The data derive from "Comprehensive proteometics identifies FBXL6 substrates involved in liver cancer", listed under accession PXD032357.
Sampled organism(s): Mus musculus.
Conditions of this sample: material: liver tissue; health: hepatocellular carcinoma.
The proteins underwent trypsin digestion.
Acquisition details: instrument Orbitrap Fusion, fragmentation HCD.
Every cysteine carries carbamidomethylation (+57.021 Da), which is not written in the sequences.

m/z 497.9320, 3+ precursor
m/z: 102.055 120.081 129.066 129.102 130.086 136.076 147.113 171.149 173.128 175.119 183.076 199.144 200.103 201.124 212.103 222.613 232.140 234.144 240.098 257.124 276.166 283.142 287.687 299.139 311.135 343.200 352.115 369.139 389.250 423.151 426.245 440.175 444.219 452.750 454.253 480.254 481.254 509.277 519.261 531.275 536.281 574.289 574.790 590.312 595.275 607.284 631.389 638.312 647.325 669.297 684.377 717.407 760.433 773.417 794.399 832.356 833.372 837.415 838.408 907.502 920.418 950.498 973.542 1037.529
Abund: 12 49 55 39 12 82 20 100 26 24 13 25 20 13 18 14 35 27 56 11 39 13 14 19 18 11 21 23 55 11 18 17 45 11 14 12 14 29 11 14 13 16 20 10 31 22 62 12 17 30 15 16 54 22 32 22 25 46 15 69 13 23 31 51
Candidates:
1. VVGAQSLK(gg)DM(ox)VSK (99%)
Molecular formula: C62H110N18O22S
Cleavages seen: 8 of 12
Observed mass: 1490.774 Da
Stretches of unproven order: G3-Q5, M10-V11
Labelled peaks:
| m/z | ion |
|---|---|
| 129.102 | y1-H2O |
| 130.086 | y1-NH3 |
| 147.113 | y1 |
| 171.149 | a2 |
| 199.144 | b2 |
| 234.144 | y2 |
| 257.124 | internal GAQ |
| 480.254 | y4 |
| 531.275 | y5-CH4SO |
| 574.289 | y9-H2O++ |
| 574.790 | y9-NH3++ |
| 595.275 | y5 |
| 647.325 | y11++ |
| 773.417 | y6-CH4SO |
| 837.415 | y6 |
| 950.498 | y7 |
| 1037.529 | y8 |